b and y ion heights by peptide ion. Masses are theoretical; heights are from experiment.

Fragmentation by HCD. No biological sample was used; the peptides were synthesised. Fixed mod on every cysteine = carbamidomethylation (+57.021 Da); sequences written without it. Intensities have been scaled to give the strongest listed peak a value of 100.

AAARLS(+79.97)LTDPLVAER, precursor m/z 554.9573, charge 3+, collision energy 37
143.081 ... 9 b2
175.119 ... 28 y1
214.119 ... 1 b3
294.179 ... 2 y5²⁺
304.162 ... 4 y2
342.706 ... 26 y6²⁺
370.220 ... 9 b4
375.199 ... 38 y3
474.267 ... 100 y4
483.304 ... 5 b5
587.351 ... 48 y5
684.404 ... 99 y6
799.431 ... 10 y7
900.479 ... 4 y8
979.461 ... 16 b9

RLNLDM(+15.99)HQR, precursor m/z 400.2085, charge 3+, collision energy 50
175.119 ... 100 y1
220.622 ... 18 y3²⁺
270.192 ... 26 b2
303.178 ... 54 y2
380.195 ... 3 b6²⁺
384.235 ... 53 b3
440.236 ... 15 y3
497.319 ... 5 b4
612.346 ... 13 b5

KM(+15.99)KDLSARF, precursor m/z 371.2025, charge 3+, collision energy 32
166.086 ... 3 y1
240.632 ... 2 y4²⁺
260.133 ... 4 b4²⁺
276.138 ... 7 b2
322.187 ... 8 y2
393.224 ... 39 y3
404.233 ... 1 b3
418.735 ... 6 y7²⁺
480.257 ... 100 y4
492.253 ... 2 y8²⁺
519.260 ... 3 b4
593.341 ... 22 y5
708.367 ... 21 y6
836.462 ... 1 y7

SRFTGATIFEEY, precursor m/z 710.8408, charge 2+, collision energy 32
182.081 ... 43 y1
244.140 ... 3 b2
311.124 ... 8 y2
361.185 ... 3 b7²⁺
391.209 ... 2 b3
417.727 ... 4 b8²⁺
491.261 ... 2 b9²⁺
492.257 ... 3 b4
549.278 ... 2 b5
587.235 ... 2 y4
620.315 ... 13 b6
721.363 ... 48 b7
834.447 ... 100 b8
981.515 ... 49 b9
1110.558 ... 65 b10
1239.600 ... 21 b11

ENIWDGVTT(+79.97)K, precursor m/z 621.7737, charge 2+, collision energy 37
147.113 ... 64 y1
244.093 ... 100 b2
429.174 ... 18 y3
585.264 ... 21 y5
700.291 ... 45 y6
886.371 ... 31 y7

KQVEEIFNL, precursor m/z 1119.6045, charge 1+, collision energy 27
356.229 ... 10 b3
485.272 ... 13 b4
614.314 ... 34 b5
727.398 ... 100 b6
874.467 ... 69 b7
988.510 ... 48 b8

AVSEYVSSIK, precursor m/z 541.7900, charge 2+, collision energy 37
147.113 ... 25 y1
171.113 ... 62 b2
258.145 ... 9 b3
260.197 ... 15 y2
347.229 ... 32 y3
434.261 ... 76 y4
533.329 ... 38 y5
696.393 ... 59 y6
825.435 ... 16 y7
912.467 ... 100 y8
1011.536 ... 1 y9

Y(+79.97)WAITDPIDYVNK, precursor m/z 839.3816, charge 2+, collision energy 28
147.113 ... 3 y1
261.156 ... 11 y2
360.224 ... 10 y3
430.116 ... 100 b2
501.153 ... 80 b3
523.287 ... 14 y4
614.237 ... 5 b4
638.314 ... 11 y5
848.451 ... 67 y7
963.478 ... 25 y8
1064.526 ... 84 y9
1177.610 ... 46 y10
1248.647 ... 48 y11